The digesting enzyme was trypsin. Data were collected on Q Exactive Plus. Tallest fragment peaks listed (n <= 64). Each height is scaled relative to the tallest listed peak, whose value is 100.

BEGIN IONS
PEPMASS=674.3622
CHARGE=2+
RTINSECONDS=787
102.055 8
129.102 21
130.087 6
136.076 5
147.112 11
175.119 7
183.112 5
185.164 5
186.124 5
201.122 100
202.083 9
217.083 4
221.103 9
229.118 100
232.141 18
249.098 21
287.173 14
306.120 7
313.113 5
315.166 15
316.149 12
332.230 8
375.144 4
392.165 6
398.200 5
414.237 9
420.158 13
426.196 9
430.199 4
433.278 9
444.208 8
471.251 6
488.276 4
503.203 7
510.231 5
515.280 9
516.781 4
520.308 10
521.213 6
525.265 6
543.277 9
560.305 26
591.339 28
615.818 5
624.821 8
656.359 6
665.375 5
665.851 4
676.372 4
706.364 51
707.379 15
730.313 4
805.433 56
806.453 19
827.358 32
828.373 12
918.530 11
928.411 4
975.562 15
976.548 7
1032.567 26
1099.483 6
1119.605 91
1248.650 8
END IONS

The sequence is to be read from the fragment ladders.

With m/z 674.3622 and charge 2+, the precursor has a neutral mass of 1346.710 Da.

y series read C-terminus first; origin at water plus a proton (19.018):
y1 147.112: +128.094 = K
y3 332.230: +185.118 = a gap that could be G + K
y4 433.278: +101.048 = T
y5 520.308: +87.030 = S
y6 591.339: +71.031 = A
y7 706.364: +115.025 = D
y8 805.433: +99.069 = V
y9 918.530: +113.097 = L/I
y10 975.562: +57.032 = G
y11 1032.567: +57.005 = G
y12 1119.605: +87.038 = S
y13 1248.650: +129.045 = E
Delta (MH+ - last y): 99.07 = V

Starting from a proton (1.007), the b series reads from the N-terminus:
b2 229.118: +228.111 = a gap that could be D + L/I, or E + V, or M + P
b3 316.149: +87.031 = S
b 430.199: +114.050 = maybe N, or G + G
b 543.277: +113.078 = L/I

Putting the steps together: VESGGLVDAST[185.118 Da]K. This is not a full sequence. L = Leu or Ile.

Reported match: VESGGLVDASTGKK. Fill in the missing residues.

185.118 Da is GK, whose residues add up to 185.116.
Whole peptide: calculated 1346.704 Da, measured 1346.710.

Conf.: 0.99
Labelled peaks: 147.112 -> y1 | 332.230 -> y3 | 433.278 -> y4 | 520.308 -> y5 | 591.339 -> y6 | 706.364 -> y7 | 805.433 -> y8 | 918.530 -> y9 | 975.562 -> y10 | 488.276 -> y10^2 | 1032.567 -> y11 | 516.781 -> y11^2 | 1119.605 -> y12 | 560.305 -> y12^2 | 1248.650 -> y13 | 624.821 -> y13^2 | 229.118 -> b2 | 316.149 -> b3 | 430.199 -> b5 | 543.277 -> b6 | 129.102 -> y1-H2O | 130.087 -> y1-NH3 | 615.818 -> y13-H2O^2 | 525.265 -> b6-H2O | 201.122 -> a2 | 515.280 -> a6 | 665.851 -> parent-NH3^2 | 186.124 -> int. GK | 202.083 -> int. SGG | 217.083 -> int. ES | 287.173 -> int. TGK | 315.166 -> int. SGGL | 102.055 -> immonium E